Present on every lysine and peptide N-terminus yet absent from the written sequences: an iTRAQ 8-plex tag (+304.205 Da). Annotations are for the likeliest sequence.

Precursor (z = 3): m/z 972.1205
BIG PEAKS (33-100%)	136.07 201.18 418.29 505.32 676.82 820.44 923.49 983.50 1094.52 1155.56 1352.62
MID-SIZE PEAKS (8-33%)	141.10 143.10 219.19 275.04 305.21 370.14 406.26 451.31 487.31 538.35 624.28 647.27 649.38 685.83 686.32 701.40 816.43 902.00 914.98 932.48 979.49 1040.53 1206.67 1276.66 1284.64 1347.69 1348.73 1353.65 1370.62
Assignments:
m/z 136.07: Imm-Y
m/z 305.21: tag ion
m/z 406.26: b1
m/z 451.31: y1
m/z 487.31: b2-18
m/z 505.32: b2
m/z 538.35: y2
m/z 649.38: b4
m/z 701.40: y3
m/z 816.43: y4
m/z 820.44: b7
m/z 979.49: y5
m/z 983.50: b8
m/z 1040.53: b9
m/z 1094.52: y6
m/z 1155.56: b10
m/z 1352.62: b12-98
Best candidate: TVGSGGGYGDQS[+79.9663]VATVDYDYSK, 75%; or TVGSGGGYGDQSVAT[+79.9663]VDYDYSK, 25%
Taxon: Phaeodactylum tricornutum
Neutral mass: 2913.340 Da

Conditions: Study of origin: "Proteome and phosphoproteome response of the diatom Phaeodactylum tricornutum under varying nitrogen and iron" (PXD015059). The biological material was derived from Phaeodactylum tricornutum. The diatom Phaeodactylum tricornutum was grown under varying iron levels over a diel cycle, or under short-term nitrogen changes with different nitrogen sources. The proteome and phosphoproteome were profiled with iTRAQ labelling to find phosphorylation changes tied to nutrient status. Recorded for this sample: material: cells. The digestion used trypsin. Spectrometer: LTQ Orbitrap Velos.